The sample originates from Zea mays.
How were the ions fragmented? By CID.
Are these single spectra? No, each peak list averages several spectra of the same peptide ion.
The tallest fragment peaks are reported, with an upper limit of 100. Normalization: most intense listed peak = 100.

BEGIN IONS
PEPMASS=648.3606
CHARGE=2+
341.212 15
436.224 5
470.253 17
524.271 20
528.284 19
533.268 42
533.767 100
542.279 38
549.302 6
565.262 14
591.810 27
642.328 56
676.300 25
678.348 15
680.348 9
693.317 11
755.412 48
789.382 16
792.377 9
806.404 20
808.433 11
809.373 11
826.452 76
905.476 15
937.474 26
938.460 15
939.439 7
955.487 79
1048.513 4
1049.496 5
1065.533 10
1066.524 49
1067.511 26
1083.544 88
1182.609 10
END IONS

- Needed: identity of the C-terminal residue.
  Residue: lysine (K).

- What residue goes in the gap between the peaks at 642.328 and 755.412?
  Gap: 113.084 | Match: leucine or isoleucine (L/I) | Residue mass: 113.084

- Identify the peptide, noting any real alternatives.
  LVQEALNHLMK (confident)

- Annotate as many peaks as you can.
  341.21 -> b3, 436.22 -> internal ALNH, 470.25 -> b4, 528.28 -> y4, 533.27 -> y9-H2O++, 533.77 -> y9-NH3++, 542.28 -> y9++, 591.81 -> y10++, 642.33 -> y5, 755.41 -> y6, 826.45 -> y7, 905.48 -> b8, 937.47 -> y8-H2O, 938.46 -> y8-NH3, 955.49 -> y8, 1065.53 -> y9-H2O, 1066.52 -> y9-NH3, 1067.51 -> y9-NH3 13C, 1083.54 -> y9, 1182.61 -> y10

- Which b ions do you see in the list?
  b3, b4 and b8.

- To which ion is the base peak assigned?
  The signal at m/z 533.767 corresponds to y9-NH3++, namely the last 9 residues (QEALNHLMK), charge 2+ after loss of ammonia.

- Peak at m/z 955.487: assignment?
  Peak at m/z 955.487, assigned y8: the last 8 residues (EALNHLMK), charge 1+.